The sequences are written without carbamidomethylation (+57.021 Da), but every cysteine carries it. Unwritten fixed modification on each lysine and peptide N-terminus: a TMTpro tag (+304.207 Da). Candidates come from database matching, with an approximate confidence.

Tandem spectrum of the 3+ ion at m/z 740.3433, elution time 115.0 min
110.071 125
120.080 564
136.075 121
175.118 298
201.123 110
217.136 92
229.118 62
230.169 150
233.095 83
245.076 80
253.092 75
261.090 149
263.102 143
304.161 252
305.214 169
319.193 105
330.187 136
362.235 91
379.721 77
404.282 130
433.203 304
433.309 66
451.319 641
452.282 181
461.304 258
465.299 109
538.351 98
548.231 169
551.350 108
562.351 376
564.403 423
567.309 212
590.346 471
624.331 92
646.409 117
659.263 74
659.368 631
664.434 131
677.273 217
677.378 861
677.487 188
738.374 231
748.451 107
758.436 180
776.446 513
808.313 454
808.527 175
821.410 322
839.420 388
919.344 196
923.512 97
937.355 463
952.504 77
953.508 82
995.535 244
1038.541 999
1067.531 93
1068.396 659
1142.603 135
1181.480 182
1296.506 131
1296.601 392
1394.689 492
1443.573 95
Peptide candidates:
1. GVESVFDIMEMEDEER (almost certain, 99%)
Modifications: only the fixed ones | Chemical formula: C87[13C]7H148N20[15N]2O35S2 | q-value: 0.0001 | Source protein: U5 small nuclear ribonucleoprotein 200 kDa helicase (Snrnp200, Q6P4T2) | Protein's organism: Mus musculus | Measured neutral mass: 2218.008 Da | Order not shown by the fragments: none
Identified fragments:
immonium F	120.08
y(1)	175.12
internal VE-CO	201.12
internal VE	229.12
internal ME-CO	233.10
internal ED	245.08
internal ME	261.09
internal FD	263.10
y(2)	304.16
intact tag	305.21
b(1)	362.24
y(3)	433.20
a(2)	433.31
b(2)	461.30
y(4)	548.23
a(3)	562.35
b(3)	590.35
y(5)-H2O	659.26
b(4)-H2O	659.37
y(5)	677.27
b(4)	677.38
a(5)	748.45
b(5)-H2O	758.44
b(5)	776.45
y(6)	808.31
y(7)-H2O	919.34
b(6)	923.51
y(7)	937.36
b(7)	1038.54
y(8)	1068.40
y(9)	1181.48
y(10)	1296.51
y(11)	1443.57

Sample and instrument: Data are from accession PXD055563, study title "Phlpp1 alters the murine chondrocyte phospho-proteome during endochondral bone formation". This one is from Mus musculus. The sample: material: chondrocytes; extract: total protein (unenriched); fraction: 04. The sample was digested using trypsin. Instrument for these spectra: Orbitrap Fusion Lumos.